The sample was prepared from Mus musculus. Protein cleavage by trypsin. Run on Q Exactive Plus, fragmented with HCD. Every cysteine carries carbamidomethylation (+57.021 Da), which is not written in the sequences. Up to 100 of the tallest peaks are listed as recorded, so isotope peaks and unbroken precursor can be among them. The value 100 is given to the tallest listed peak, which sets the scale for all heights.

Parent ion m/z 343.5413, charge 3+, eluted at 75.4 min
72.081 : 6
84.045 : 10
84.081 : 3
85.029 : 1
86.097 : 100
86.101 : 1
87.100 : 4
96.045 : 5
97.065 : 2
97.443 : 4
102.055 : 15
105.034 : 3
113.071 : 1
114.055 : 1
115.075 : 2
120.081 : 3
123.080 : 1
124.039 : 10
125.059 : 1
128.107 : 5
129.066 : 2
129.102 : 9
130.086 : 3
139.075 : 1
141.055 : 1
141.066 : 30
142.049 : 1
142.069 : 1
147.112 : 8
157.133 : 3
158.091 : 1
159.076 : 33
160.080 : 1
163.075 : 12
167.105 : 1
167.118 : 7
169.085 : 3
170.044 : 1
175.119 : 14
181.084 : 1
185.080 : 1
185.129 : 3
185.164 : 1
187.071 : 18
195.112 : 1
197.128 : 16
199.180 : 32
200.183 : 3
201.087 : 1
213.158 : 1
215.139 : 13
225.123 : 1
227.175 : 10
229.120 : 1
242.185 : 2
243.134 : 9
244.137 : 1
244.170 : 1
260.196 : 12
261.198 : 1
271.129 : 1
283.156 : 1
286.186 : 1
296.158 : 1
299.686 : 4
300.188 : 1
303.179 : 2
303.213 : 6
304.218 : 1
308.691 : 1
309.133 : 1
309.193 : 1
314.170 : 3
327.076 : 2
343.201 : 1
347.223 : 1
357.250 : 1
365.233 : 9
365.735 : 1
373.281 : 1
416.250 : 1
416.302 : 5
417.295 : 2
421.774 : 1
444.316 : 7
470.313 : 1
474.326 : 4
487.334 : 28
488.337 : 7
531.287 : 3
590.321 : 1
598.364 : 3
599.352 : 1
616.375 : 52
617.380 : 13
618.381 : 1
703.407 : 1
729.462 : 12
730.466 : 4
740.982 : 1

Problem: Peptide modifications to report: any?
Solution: No, none to report.

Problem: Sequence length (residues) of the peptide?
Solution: It has 9 residues.

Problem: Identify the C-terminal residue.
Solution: Arginine (R)

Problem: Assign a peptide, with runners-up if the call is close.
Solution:
- GELLEAIKR (99%)

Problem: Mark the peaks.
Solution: {"84.045": "immonium E-H2O", "84.081": "immonium K-NH3", "86.097": "immonium L/I", "87.100": "immonium L/I iso1", "102.055": "immonium E", "157.133": "int AI-CO", "158.091": "y1-NH3", "159.076": "a2", "160.080": "a2 iso1", "175.119": "y1", "185.129": "int AI", "187.071": "b2", "199.180": "int LL-CO", "200.183": "int LL-CO iso1", "201.087": "int EA", "215.139": "int EL-CO", "225.123": "int EL-H2O", "227.175": "int LL", "242.185": "int IK", "243.134": "int EL", "244.137": "int EL iso1", "244.170": "y4²⁺", "286.186": "y2-NH3", "296.158": "int LEA-H2O", "299.686": "y5-H2O²⁺", "300.188": "y5-H2O²⁺ iso1", "303.213": "y2", "304.218": "y2 iso1", "308.691": "y5²⁺", "309.193": "y5²⁺ iso1", "314.170": "int LEA", "365.233": "y6²⁺", "365.735": "y6²⁺ iso1", "416.302": "y3", "421.774": "y7²⁺", "487.334": "y4", "488.337": "y4 iso1", "598.364": "y5-H2O", "599.352": "y5-NH3", "616.375": "y5", "617.380": "y5 iso1", "618.381": "y5 iso2", "729.462": "y6", "730.466": "y6 iso1"}

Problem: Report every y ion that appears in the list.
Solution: y1, y2, y3, y4, y5, y6 and y7.

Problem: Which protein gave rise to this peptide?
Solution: Superoxide dismutase [Mn], mitochondrial (Sod2, P09671), residues 115 to 123.